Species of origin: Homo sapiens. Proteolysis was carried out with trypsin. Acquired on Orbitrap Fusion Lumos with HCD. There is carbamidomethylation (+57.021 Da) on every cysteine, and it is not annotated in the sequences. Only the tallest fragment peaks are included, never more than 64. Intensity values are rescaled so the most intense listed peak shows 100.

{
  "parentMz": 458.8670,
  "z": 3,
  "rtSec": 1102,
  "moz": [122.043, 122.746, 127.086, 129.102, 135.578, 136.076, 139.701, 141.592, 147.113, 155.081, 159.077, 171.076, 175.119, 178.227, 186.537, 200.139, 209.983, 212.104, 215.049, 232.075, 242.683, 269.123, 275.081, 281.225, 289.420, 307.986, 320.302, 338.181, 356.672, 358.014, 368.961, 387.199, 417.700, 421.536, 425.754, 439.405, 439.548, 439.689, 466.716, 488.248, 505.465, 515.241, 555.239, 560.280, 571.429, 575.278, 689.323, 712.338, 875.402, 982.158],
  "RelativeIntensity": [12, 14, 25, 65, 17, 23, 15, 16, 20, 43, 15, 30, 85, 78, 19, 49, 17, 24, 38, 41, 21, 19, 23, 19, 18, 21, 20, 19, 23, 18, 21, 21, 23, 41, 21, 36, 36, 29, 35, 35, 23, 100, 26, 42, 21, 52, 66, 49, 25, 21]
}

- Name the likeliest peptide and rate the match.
  ACNPGYHSTPDR (prob. 99%)

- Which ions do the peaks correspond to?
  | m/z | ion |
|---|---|
| 175.119 | y1 |
| 387.199 | y3 |
| 488.248 | y4 |
| 575.278 | y5 |
| 712.338 | y6 |
| 356.672 | y6^2 |
| 875.402 | y7 |
| 466.716 | y8^2 |
| 515.241 | y9^2 |
| 232.075 | b2 |
| 269.123 | int(NPG) |
| 136.076 | immonium Y |

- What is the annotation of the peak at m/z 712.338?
  The peak at m/z 712.338 is assigned to y6, which represents the last 6 residues (HSTPDR), charge 1+.

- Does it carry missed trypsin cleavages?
  No, none.

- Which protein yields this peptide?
  Fibrillin-1 (FBN1, P35555), residues 1181 to 1192.